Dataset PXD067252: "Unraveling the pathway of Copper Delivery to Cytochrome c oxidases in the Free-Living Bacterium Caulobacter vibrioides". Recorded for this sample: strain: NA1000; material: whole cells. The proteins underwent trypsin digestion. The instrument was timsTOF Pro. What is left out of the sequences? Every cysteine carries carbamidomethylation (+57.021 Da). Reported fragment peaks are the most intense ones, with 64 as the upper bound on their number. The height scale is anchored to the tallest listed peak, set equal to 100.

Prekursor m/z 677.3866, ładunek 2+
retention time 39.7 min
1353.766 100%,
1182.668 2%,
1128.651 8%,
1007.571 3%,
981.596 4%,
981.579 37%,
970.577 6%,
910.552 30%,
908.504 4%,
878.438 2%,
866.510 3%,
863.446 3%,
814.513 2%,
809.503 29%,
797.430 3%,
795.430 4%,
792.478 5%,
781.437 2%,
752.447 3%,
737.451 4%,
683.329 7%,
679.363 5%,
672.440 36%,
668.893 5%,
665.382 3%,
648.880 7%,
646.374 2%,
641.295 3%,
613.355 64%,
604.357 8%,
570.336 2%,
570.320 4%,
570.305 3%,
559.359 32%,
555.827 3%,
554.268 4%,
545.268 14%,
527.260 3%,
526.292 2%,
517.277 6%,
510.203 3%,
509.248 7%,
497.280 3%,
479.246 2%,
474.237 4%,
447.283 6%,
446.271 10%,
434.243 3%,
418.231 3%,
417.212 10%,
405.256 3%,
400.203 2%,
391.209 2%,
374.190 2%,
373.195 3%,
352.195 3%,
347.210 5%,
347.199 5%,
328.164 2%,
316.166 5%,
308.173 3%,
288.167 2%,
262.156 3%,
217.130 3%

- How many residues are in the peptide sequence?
  13 residues in total.

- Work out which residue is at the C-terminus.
  The residue is arginine (R).

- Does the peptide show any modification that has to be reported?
  Modifications to report: none.

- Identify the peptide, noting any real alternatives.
  GAPFATHLIVTAR
Estimated confidence: high, 99%

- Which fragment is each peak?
  316.166 internal APF, 347.199 y3, 405.256 y7++, 417.212 internal PFAT, 446.271 y4, 517.277 a6, 527.260 b6-H2O, 545.268 b6, 555.827 y10-H2O++, 559.359 y5, 604.357 y11-H2O++, 613.355 y11++, 648.880 y12++, 672.440 y6, 792.478 y7-NH3, 795.430 b8, 809.503 y7, 908.504 b9, 910.552 y8, 981.579 y9, 1007.571 b10, 1128.651 y10, 1353.766 p

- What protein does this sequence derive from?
  Acyl-CoA dehydrogenase, short-chain specific (CCNA_01369, A0A0H3C7X5), residues 159 to 171.

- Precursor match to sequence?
  +1.6 ppm, based on a calculated m/z of 677.3855.